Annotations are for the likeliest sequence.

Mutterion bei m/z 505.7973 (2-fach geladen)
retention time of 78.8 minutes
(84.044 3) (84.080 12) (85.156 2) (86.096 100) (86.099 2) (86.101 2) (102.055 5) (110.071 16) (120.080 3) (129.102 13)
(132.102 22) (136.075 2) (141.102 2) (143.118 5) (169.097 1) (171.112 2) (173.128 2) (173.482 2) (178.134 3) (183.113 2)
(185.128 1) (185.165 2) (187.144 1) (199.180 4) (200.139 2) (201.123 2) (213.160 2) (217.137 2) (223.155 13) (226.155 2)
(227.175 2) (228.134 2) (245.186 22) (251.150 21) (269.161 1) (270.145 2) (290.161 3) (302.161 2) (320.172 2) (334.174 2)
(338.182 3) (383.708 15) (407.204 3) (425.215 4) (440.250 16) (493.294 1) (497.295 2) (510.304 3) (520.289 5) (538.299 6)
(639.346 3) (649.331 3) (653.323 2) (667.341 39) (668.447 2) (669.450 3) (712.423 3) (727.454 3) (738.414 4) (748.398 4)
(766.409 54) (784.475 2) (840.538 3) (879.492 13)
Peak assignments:
- Imm-E-H2O, 84.044
- Imm-L/I, 86.096
- Imm-E, 102.055
- Imm-H, 110.071
- y1, 132.102
- int(LS-CO), 173.128
- int(LS-H2O), 183.113
- int(VL-CO), 185.165
- int(LS), 201.123
- int(VL), 213.160
- a2, 223.155
- y2-H2O, 227.175
- y2, 245.186
- b2, 251.150
- b3-H2O, 320.172
- b6++, 334.174
- b3, 338.182
- b7++, 383.708
- b4-H2O, 407.204
- b4, 425.215
- b8++, 440.250
- a5, 510.304
- b5-H2O, 520.289
- b5, 538.299
- a6, 639.346
- b6-H2O, 649.331
- b6, 667.341
- a7, 738.414
- b7-H2O, 748.398
- b7, 766.409
- b8, 879.492
Peptide candidates:
* HLSSIEVLI (confidence 99%)
Molecular formula: C46H79N11O14
Share of listed intensity explained: 81%
Backbone bonds with an ion: 7 of 8
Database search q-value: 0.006
Protein: Probable ATP-dependent RNA helicase DDX27 (DDX27, Q96GQ7)
Protein positions: 330-338
Measured neutral mass: 1009.580 Da

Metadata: Sample source (organism): Homo sapiens. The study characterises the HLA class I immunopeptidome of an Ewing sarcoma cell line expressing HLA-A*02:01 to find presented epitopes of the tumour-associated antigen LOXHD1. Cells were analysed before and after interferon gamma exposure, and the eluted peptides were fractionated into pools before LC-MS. The sample: run type: fraction series; strain: SK-N-MC expressing HLA-A*02:01; material: cells; health: Ewing sarcoma; treatment: interferon gamma; dose: 100 IU/mL; time: 24 h; extract: HLA class I peptides (bb7.2 immunoprecipitation); fraction: 9. The experiment did not involve protease digestion of the sample. The mass spectrometer used was Orbitrap Fusion, with HCD as the fragmentation method.